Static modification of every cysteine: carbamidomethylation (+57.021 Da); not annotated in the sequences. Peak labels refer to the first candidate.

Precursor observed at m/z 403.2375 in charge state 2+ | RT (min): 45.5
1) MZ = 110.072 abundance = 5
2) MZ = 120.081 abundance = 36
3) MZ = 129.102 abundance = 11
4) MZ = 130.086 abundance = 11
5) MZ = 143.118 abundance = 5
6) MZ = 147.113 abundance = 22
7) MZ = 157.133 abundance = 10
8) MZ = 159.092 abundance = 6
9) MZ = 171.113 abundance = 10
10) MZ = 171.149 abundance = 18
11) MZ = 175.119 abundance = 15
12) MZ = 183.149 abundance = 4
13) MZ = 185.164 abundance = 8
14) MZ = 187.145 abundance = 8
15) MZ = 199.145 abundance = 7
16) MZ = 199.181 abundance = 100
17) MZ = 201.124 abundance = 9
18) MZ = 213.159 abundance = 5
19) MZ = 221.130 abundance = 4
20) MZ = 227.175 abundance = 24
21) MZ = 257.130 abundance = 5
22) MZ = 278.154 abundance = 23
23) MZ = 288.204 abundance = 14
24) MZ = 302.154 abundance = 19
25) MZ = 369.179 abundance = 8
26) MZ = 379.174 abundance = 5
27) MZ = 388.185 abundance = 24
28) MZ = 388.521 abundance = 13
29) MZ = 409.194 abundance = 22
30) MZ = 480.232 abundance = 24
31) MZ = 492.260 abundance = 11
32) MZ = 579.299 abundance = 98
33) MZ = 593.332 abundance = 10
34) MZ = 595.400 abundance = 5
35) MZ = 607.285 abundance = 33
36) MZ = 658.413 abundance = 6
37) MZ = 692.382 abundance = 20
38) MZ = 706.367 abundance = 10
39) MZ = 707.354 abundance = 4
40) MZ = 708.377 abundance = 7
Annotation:
- y1, 147.113
- y2, 278.154
- y3, 409.194
- y4, 480.232
- y5, 579.299
- y6, 692.382
- b2, 227.175
- y1-H2O, 129.102
- y1-NH3, 130.086
- a2, 199.181
- internal VA-CO, 143.118
- internal VA, 171.113
- internal IV-CO, 185.164
- internal IV, 213.159
- internal VAM, 302.154
Sequence: LIVAMMK - 0.99
Monoisotopic mass: 804.4602 Da
Precursor mass error: +0.4 ppm
Matched intensity: 59%
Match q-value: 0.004
Source protein: Annexin A5 (Anxa5, P48036)
Taxon: Mus musculus
Order not fixed by the main ion series: none

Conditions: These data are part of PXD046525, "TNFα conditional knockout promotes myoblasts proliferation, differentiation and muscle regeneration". Sampled organism(s): Mus musculus. Sample details: material: primary myoblasts; genotype: floxed control (Tnf flox); time: 2 days differentiation; extract: cytoplasmic protein fraction. Enzymatic digestion was performed using trypsin. Tandem mass spectra were obtained on Orbitrap Exploris 480 by means of HCD fragmentation.